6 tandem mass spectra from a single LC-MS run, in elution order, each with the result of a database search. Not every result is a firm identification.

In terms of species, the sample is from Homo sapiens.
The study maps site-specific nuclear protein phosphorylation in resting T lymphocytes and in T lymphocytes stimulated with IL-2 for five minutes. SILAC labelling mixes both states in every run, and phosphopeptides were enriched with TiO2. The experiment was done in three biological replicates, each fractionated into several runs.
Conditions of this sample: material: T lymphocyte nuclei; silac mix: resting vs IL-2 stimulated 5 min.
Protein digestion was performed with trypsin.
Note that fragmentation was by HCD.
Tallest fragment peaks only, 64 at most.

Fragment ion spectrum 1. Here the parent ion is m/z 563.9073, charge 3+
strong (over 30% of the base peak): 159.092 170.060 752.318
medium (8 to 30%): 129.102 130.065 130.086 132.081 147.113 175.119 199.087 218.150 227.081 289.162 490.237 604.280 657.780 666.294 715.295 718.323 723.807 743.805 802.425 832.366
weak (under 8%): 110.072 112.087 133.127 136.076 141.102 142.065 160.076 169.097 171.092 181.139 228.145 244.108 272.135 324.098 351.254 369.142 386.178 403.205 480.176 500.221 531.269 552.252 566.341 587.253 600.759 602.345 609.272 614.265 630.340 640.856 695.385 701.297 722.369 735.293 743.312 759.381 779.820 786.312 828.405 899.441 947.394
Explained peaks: 112.087 is imm. R-NH3; 159.092 is imm. W; 175.119 is y1; 244.108 is b2; 272.135 is y2-NH3; 289.162 is y2; 386.178 is y3-NH3; 403.205 is y3; 490.237 is y4; 500.221 is internal N(deam)NNR; 552.252 is y9 2+; 587.253 is y5-NH3; 600.759 is y10-NH3 2+; 604.280 is y5; 609.272 is y10 2+; 657.780 is y11-NH3 2+; 666.294 is y11 2+; 701.297 is y6-NH3; 715.295 is y12-NH3 2+; 718.323 is y6; 723.807 is y12 2+; 743.805 is y13-NH3 2+; 752.318 is y13 2+; 832.366 is y7; 947.394 is y8
Peptide call: WGN(deam)NNRDNNNSNNR
Confidence in the match: 0.98
Other contenders: none in contention
Precursor error: +0.1 ppm; Observed mass: 1688.700 Da; Stretches of unproven order: none

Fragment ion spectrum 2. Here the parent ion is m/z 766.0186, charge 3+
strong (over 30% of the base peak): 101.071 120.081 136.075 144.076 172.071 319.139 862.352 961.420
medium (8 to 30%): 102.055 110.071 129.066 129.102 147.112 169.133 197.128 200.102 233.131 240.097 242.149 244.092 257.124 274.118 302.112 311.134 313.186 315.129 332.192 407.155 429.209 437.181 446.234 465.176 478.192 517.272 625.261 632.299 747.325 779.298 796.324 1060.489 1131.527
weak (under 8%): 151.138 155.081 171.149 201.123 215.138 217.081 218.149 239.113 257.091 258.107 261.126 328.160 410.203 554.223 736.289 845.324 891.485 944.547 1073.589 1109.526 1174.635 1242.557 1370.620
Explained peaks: 101.071 is imm. Q; 120.081 is imm. F; 129.102 is y1-H2O; 136.075 is imm. Y; 144.076 is a1; 147.112 is y1; 172.071 is b1; 200.102 is internal QA; 201.123 is y2-NH3; 218.149 is y2; 242.149 is internal LQ; 244.092 is internal DQ; 257.124 is internal QQ; 302.112 is b2-NH3; 313.186 is internal QAL; 315.129 is internal DQA; 319.139 is b2; 328.160 is internal QQA; 332.192 is y3; 407.155 is internal YDQ; 429.209 is y4-NH3; 446.234 is y4; 465.176 is b3-NH3; 478.192 is internal YDQA; 517.272 is y5; 554.223 is internal FYDQ; 632.299 is y6; 747.325 is y7; 779.298 is b6-NH3; 796.324 is b6; 845.324 is y8-NH3; 862.352 is y8; 961.420 is y9; 1060.489 is y10; 1131.527 is y11; 1242.557 is y12-NH3; 1370.620 is y13-NH3
Peptide call: (carb)-QFYDQALQQAVVDDDANNAK
Confidence in the match: 0.99
Other contenders: none in contention
Precursor error: -2.8 ppm; Observed mass: 2295.034 Da; Stretches of unproven order: Y3-A6, L7-Q9

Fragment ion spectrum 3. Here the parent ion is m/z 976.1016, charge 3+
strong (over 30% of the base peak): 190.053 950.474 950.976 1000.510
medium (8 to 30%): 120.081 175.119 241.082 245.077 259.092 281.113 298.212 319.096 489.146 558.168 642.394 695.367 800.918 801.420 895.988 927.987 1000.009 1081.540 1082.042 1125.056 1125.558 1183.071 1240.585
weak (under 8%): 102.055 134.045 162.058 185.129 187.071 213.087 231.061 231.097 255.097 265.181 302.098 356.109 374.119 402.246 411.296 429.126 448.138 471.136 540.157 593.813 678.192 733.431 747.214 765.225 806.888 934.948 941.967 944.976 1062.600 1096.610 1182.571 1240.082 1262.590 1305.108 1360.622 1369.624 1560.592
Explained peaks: 102.055 is imm. E; 162.058 is a1; 175.119 is y1; 190.053 is b1; 255.097 is b2-CH4SO; 319.096 is b2; 356.109 is internal EED-H2O; 374.119 is internal EED; 402.246 is y3; 448.138 is b3; 489.146 is internal EEDD; 593.813 is y9 2+; 678.192 is b5; 747.214 is b6-H2O; 765.225 is b6; 800.918 is y13 2+; 801.420 is y13 2+ 13C; 941.967 is y16-NH3 2+; 950.474 is y16 2+; 950.976 is y16 2+ 13C; 1000.009 is y17 2+; 1000.510 is y17 2+ 13C; 1081.540 is y18 2+; 1082.042 is y18 2+ 13C; 1125.056 is y19 2+; 1125.558 is y19 2+ 13C; 1182.571 is y20 2+; 1240.082 is y21 2+; 1240.585 is y21 2+ 13C; 1360.622 is y23-NH3 2+
Peptide call: (ac)-M(ox)EEDDSYVPSDLTAEERQELENIR
Confidence in the match: 0.99
Other contenders: none in contention
Precursor error: +0.3 ppm; Observed mass: 2925.283 Da; Stretches of unproven order: P9-D11, L12-E15, E16-E21, N22-I23

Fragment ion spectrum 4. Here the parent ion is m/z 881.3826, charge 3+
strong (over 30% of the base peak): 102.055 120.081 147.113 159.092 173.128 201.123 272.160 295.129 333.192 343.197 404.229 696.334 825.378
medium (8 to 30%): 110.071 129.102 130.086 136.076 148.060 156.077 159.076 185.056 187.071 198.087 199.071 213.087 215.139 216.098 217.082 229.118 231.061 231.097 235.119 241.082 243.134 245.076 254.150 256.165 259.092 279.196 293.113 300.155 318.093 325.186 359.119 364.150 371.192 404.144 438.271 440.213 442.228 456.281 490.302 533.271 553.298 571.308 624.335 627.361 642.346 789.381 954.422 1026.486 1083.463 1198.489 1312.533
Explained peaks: 102.055 is imm. E; 129.102 is y1-H2O; 130.086 is y1-NH3; 136.076 is imm. Y; 147.113 is y1; 159.076 is internal DA-CO; 159.092 is imm. W; 173.128 is a2; 187.071 is internal DA; 199.071 is internal N(deam)T-H2O; 201.123 is b2; 217.082 is internal N(deam)T; 229.118 is internal LD; 231.061 is internal DD; 231.097 is internal EE-CO; 241.082 is internal EE-H2O; 245.076 is internal DE; 254.150 is b3-H2O; 256.165 is internal LAA; 259.092 is internal EE; 272.160 is b3; 293.113 is internal EY; 300.155 is internal ALD; 325.186 is b4-H2O; 333.192 is y2; 343.197 is b4; 359.119 is internal DEN; 364.150 is internal YEA; 371.192 is internal AALD; 404.229 is y3; 438.271 is b5-H2O; 456.281 is b5; 533.271 is y4; 553.298 is b6-H2O; 571.308 is b6; 624.335 is b7-H2O; 642.346 is b7; 696.334 is y5; 825.378 is y6; 954.422 is y7; 1083.463 is y8; 1198.489 is y9; 1312.533 is y10
Peptide call: SLAALDALN(deam)TDDENDEEEYEAWK
Confidence in the match: 0.75
Other contenders: SLAALDALNTDDENDEEEYEAWK via the M+1 peak, probability 0.15
Deamidation and a 13C precursor both add about 1 Da.
Observed mass: 2641.126 Da

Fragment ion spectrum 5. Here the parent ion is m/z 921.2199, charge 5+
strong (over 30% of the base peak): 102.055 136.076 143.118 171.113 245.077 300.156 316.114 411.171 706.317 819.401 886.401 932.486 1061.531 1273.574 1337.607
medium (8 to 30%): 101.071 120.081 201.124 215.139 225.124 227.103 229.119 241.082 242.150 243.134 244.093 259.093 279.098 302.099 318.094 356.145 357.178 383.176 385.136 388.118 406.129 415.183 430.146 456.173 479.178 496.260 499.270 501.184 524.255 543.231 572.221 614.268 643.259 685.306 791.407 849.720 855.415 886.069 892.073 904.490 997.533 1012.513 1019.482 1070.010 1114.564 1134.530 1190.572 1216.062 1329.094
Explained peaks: 101.071 is imm. Q; 102.055 is imm. E; 136.076 is imm. Y; 300.156 is internal EGL; 316.114 is internal DEA; 357.178 is internal IQD; 388.118 is internal EEM(ox)-H2O; 406.129 is internal EEM(ox); 479.178 is internal YDEA; 706.317 is b6; 791.407 is a7; 819.401 is b7; 855.415 is y14 2+; 892.073 is y22 3+; 904.490 is a8; 932.486 is b8; 1019.482 is y17 2+; 1061.531 is b9; 1070.010 is y18 2+; 1134.530 is y19 2+; 1190.572 is b10; 1216.062 is y20 2+; 1273.574 is y21 2+; 1329.094 is y22-NH3 2+; 1337.607 is b11
Peptide call: DRAEAYLIEEM(ox)YDEAIQDYETAQEHNENDQQIREGLEK
Confidence in the match: 0.90
Other contenders: none in contention
Precursor error: +4.7 ppm; Observed mass: 4601.063 Da; Stretches of unproven order: D1-Y6, Y12-I16, A22-E24, H25-K38

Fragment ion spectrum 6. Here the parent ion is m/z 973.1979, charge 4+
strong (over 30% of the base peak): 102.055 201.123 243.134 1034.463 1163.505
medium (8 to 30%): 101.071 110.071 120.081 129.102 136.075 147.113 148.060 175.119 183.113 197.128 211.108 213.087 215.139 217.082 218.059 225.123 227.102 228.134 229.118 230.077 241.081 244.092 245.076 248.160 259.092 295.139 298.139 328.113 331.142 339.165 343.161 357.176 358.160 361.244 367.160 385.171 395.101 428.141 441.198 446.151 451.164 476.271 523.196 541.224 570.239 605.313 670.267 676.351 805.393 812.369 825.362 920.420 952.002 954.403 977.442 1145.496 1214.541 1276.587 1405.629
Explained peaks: 102.055 is a1; 129.102 is y1-H2O; 147.113 is y1; 197.128 is internal TL-H2O; 201.123 is a2; 211.108 is b2-H2O; 213.087 is internal PD; 215.139 is internal TL; 217.082 is internal DT; 225.123 is internal LE-H2O; 228.134 is internal IN; 229.118 is b2; 230.077 is internal ND; 243.134 is internal LE; 244.092 is internal EGG; 245.076 is internal EN(deam); 248.160 is y2; 298.139 is b3-H2O; 328.113 is internal PDD; 339.165 is internal EIN-H2O; 343.161 is internal IND; 357.176 is internal EIN; 358.160 is internal DLE; 361.244 is y3; 385.171 is b4-H2O; 441.198 is internal PDDL; 446.151 is internal NDDT; 476.271 is y4; 570.239 is internal PDDLE; 605.313 is y5; 676.351 is y6; 805.393 is y7; 825.362 is b8-H2O; 920.420 is y8; 954.403 is b9-H2O; 977.442 is y9; 1034.463 is y10; 1145.496 is y11-H2O; 1163.505 is y11; 1214.541 is b11; 1276.587 is y12; 1405.629 is y13
Peptide call: EVSSPDDLELELEN(deam)LEINDDTLELEGGDEAEDLTK
Confidence in the match: 0.35
Other contenders: EVSSPDDLELELENLEIN(deam)DDTLELEGGDEAEDLTK, probability 0.30; EVSSPDDLELELENLEINDDTLELEGGDEAEDLTK via the M+1 peak, probability 0.25
Observed mass: 3888.762 Da